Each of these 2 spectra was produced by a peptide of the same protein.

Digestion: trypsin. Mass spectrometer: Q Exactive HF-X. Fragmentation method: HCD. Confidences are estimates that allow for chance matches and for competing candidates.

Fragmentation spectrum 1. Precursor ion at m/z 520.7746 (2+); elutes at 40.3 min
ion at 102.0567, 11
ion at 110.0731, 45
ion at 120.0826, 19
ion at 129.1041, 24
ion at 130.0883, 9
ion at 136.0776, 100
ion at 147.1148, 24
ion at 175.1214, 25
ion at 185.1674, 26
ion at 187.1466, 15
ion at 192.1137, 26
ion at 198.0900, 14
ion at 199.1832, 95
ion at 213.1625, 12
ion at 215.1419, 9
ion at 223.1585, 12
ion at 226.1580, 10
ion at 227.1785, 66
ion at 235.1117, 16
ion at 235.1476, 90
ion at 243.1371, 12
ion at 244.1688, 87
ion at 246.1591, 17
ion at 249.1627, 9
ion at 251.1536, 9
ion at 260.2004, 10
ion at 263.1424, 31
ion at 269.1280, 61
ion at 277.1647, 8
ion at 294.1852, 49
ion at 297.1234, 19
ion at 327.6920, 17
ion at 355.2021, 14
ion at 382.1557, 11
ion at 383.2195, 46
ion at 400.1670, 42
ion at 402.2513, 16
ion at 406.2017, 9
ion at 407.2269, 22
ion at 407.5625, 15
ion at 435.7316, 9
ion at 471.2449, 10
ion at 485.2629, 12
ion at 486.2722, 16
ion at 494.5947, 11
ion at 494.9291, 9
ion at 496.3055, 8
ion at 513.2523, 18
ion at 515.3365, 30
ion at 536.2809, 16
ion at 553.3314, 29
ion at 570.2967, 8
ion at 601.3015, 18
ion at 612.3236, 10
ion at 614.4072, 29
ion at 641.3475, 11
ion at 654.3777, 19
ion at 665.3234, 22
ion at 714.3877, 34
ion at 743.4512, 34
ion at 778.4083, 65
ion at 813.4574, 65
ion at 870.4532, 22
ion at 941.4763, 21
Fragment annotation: 147.11 (y1), 244.17 (y2), 536.28 (y4), 665.32 (y5), 778.41 (y6), 941.48 (y7), 471.24 (y7^2+), 263.14 (b2), 129.10 (y1-H2O), 130.09 (y1-NH3), 226.16 (y2-H2O), 355.20 (y3-H2O), 235.15 (a2), 406.20 (internal YLE), 102.06 (immonium E), 136.08 (immonium Y)
Sequence: VYLEYEPK, 99%

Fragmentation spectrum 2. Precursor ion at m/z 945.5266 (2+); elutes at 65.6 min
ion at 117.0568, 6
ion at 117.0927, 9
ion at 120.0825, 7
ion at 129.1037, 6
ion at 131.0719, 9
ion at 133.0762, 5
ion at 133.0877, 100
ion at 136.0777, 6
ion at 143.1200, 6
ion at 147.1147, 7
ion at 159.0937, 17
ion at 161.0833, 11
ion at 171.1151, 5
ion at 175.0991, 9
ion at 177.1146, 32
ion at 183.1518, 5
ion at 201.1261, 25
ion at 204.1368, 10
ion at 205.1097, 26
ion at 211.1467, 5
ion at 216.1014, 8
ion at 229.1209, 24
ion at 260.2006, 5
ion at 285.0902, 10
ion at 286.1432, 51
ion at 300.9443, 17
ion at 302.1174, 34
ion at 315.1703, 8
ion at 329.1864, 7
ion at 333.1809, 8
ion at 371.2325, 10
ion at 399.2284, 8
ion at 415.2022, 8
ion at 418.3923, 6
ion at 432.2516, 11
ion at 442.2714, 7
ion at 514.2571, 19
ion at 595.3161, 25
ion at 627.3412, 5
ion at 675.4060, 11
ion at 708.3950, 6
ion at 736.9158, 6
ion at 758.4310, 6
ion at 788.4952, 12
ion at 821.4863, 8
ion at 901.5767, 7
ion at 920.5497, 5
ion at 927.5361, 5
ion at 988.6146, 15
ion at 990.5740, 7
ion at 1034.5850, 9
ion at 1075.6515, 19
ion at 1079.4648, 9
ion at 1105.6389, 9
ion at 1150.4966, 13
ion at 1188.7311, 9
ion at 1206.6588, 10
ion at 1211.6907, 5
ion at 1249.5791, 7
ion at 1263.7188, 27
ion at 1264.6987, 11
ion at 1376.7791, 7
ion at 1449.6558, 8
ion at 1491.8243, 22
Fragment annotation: 147.11 (y1), 204.14 (y2), 333.18 (y3), 432.25 (y4), 595.32 (y5), 708.40 (y6), 821.49 (y7), 920.55 (y8), 1105.64 (y10), 1263.72 (y12), 1491.82 (y14), 229.12 (b2), 286.14 (b3), 399.23 (b4), 514.26 (b5), 627.34 (b6), 129.10 (y1-H2O), 315.17 (y3-H2O), 201.13 (a2), 371.23 (a4), 136.08 (immonium Y)
Sequence: DIGIDLGTANVLIYVEGK, 99%
Likely interfering peptide: NTLIEAVADVDDDLMEK/2 at m/z 945.97, with 216.10 (b2), 329.19 (b3), 442.27 (b4), 1079.46 (y9), 1249.58 (y11), 1449.66 (y13)

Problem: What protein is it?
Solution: Cell shape-determining protein MreB (mreB, A0AB35G1H5, Leuconostoc gelidum).

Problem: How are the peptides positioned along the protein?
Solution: DIGIDLGTANVLIYVEGK (4-21), VYLEYEPK (125-132).

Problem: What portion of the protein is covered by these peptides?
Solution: 26 of 330 residues, which is 8%.